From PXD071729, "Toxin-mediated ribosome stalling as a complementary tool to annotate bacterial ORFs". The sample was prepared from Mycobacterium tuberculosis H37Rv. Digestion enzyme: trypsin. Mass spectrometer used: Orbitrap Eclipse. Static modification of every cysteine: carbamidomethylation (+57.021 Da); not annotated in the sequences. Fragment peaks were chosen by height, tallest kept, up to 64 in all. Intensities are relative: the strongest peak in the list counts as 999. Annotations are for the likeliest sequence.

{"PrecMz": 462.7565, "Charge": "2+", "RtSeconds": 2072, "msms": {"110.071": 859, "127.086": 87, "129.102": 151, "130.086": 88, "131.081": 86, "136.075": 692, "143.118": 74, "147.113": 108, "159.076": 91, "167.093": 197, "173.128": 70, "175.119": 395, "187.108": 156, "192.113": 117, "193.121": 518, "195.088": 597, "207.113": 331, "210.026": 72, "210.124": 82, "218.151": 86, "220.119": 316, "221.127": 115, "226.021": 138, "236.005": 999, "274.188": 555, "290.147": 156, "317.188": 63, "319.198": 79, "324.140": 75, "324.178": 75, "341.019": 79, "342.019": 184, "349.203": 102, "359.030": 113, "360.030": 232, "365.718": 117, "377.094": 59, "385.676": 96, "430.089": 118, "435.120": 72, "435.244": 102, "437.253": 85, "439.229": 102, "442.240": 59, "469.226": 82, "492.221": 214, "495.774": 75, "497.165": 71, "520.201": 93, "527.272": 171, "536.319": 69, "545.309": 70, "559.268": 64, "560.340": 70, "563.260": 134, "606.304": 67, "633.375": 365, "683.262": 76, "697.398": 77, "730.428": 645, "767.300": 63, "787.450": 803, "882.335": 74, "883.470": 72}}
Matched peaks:
175.119  y_1
274.188  y_2
437.253  y_3
536.319  y_4
633.375  y_5
317.188  y_5(2+)
730.428  y_6
365.718  y_6(2+)
787.450  y_7
195.088  b_2
167.093  a_2
110.071  imm H
136.075  imm Y
Proposed sequence: HGPPVYVR, probability 99%
Mods: none
Theoretical neutral mass: 923.4977 Da
Precursor error: +0.8 ppm
Intensity explained: 44%
Cleavages seen: 7 of 7
Likely also present: TGLSM(ox)GEHAAVTAK, charge 3, m/z 463.57; its peaks: y_1 147.113, b_2 159.076, y_2 218.151, y_3 319.198, y_6 560.340, y_7 697.398, y_9 883.470